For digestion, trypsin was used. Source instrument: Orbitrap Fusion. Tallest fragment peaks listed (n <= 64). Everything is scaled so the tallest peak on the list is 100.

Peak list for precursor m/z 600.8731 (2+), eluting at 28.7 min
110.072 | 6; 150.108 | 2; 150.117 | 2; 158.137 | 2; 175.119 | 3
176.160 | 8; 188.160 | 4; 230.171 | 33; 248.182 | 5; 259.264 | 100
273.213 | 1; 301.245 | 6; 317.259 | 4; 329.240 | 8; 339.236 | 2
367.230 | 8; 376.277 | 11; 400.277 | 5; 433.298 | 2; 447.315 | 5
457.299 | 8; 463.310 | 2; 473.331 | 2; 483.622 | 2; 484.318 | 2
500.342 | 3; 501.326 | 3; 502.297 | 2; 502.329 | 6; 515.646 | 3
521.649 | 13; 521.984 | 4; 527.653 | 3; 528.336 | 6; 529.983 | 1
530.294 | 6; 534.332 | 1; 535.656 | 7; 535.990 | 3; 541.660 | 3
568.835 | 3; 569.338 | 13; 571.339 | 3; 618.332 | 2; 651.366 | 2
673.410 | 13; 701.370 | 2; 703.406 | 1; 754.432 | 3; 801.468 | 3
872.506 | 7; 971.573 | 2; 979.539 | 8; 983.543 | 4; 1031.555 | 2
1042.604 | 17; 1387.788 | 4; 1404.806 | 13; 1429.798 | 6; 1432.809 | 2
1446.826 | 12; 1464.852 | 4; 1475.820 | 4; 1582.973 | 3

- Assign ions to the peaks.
  m/z 376.277: y1
m/z 447.315: y2
m/z 673.410: y4
m/z 801.468: y6
m/z 872.506: y7
m/z 329.240: b1
m/z 400.277: b2
m/z 457.299: b3
m/z 528.336: b4
m/z 754.432: b6
m/z 301.245: a1
m/z 500.342: a4
m/z 230.171: whole tag

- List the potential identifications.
  (+229.16)-VAGAPEAK(+229.16)
Conf.: 99%

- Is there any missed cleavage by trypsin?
  None.

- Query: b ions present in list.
  b1, b2, b3, b4 and b6.